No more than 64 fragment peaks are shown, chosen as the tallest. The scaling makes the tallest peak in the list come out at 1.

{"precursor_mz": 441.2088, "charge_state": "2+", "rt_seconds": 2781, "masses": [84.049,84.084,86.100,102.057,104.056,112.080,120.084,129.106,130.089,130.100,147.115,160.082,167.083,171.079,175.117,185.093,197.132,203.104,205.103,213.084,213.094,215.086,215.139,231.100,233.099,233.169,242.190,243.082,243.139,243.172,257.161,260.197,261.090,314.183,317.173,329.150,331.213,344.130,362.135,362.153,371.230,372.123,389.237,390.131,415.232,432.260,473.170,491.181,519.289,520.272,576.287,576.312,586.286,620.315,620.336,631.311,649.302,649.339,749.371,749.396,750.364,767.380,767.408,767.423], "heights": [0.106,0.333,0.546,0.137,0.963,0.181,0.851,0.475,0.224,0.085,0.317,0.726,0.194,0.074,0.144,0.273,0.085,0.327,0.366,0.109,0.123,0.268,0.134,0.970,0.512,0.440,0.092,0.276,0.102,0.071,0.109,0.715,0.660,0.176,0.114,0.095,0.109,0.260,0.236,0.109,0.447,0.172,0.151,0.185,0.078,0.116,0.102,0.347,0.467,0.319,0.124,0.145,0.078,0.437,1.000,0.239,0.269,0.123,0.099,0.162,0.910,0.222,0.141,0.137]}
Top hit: MTEMELK, 99%
Formula: C36H64N8O13S2
Calculated mass: 880.4034 Da
Error: -0.4 ppm
Backbone bonds with an ion: 6 of 6
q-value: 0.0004
Precursor neutral mass: 880.403 Da
Annotated peaks:
  750.364 y6+
  260.197 y2+
  233.099 b2+
  371.230 y3-H2O+
  205.103 a2+
  491.181 int(TEME)
  520.272 y4+
  147.115 y1+
  215.086 b2-H2O+
  344.130 b3-H2O+
  631.311 y5-H2O+
  362.135 b3+
  130.089 y1-NH3+
  390.131 int(EME)
  372.123 int(EME-H2O)
  389.237 y3+
  243.172 y2-NH3+

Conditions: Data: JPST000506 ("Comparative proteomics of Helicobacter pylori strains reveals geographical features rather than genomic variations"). Proteins were cut into peptides with trypsin.